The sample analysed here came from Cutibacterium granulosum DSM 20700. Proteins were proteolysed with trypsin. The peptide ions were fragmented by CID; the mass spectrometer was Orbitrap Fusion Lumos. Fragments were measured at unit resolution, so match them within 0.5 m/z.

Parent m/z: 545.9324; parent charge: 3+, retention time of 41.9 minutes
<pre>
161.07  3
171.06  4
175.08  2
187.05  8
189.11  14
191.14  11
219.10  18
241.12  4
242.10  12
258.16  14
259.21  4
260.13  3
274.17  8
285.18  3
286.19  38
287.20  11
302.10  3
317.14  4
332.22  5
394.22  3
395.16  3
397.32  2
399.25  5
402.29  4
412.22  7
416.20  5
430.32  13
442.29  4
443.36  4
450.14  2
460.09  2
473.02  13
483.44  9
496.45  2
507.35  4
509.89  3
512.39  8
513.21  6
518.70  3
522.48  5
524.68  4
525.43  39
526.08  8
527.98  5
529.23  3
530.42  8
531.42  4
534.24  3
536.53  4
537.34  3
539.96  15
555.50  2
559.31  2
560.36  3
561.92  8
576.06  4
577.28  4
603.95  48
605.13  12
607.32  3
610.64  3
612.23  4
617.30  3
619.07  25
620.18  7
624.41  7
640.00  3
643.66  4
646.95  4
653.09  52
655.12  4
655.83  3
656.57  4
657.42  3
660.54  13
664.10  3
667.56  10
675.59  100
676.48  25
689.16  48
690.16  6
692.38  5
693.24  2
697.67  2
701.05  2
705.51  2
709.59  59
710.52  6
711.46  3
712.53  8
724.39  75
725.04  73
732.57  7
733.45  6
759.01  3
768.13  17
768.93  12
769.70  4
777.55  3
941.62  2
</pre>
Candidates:
- TSAGLFDLSHM(+15.99)GEVR: 0.99
Mods: oxidation on M11
Monoisotopic mass: 1634.7723 Da
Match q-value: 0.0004
Protein: Aminomethyltransferase (gcvT, U1FAV6)
Residues: 46-60
Observed mass: 1634.775 Da
Fragment ions:
* 175.08 = y1
* 274.17 = y2
* 607.32 = y5
* 473.02 = y8²⁺
* 530.42 = y9²⁺
* 603.95 = y10²⁺
* 660.54 = y11²⁺
* 689.16 = y12²⁺
* 724.39 = y13²⁺
* 483.44 = y13³⁺
* 768.13 = y14²⁺
* 189.11 = b2
* 317.14 = b4
* 430.32 = b5
* 577.28 = b6
* 692.38 = b7
* 242.10 = b3-H2O
* 539.96 = parent-H2O³⁺
* 693.24 = b7 13C